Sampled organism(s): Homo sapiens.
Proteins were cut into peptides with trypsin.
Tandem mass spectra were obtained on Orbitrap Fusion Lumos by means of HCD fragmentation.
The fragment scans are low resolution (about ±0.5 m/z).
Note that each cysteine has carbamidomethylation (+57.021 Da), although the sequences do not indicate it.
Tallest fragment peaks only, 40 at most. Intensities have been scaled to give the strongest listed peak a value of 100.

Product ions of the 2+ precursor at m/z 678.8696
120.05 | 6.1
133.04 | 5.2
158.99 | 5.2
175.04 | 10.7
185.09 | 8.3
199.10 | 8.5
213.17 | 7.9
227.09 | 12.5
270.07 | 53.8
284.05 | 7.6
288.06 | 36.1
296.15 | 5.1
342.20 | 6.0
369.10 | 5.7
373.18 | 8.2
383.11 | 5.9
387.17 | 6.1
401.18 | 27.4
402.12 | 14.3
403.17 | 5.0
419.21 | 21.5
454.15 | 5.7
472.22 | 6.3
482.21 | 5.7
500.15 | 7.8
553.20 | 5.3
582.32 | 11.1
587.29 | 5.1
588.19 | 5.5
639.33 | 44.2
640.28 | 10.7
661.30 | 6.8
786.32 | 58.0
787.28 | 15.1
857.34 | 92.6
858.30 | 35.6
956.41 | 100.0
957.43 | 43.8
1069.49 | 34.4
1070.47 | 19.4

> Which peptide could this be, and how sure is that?
SSIIVAFGYPFR (99%)

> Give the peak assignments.
y3 at 419.21; y4 at 582.32; y5 at 639.33; y6 at 786.32; y7 at 857.34; y8 at 956.41; y9 at 1069.49; b3 at 288.06; b4 at 401.18; b5 at 500.15; b3-H2O at 270.07; b4-H2O at 383.11; b5-H2O at 482.21; b6-H2O at 553.20; a4 at 373.18; a5 at 472.22; b2 or y1 at 175.04; imm(F) at 120.05; y5 isotope at 640.28; y6 isotope at 787.28; y7 isotope at 858.30; y8 isotope at 957.43; y9 isotope at 1070.47

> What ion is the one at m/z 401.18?
The identity of the m/z 401.18 peak is b4: the first 4 residues (SSII), charge 1+.

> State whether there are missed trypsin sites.
No, none.

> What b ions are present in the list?
b3, b4 and b5.

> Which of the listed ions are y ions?
y3, y4, y5, y6, y7, y8 and y9.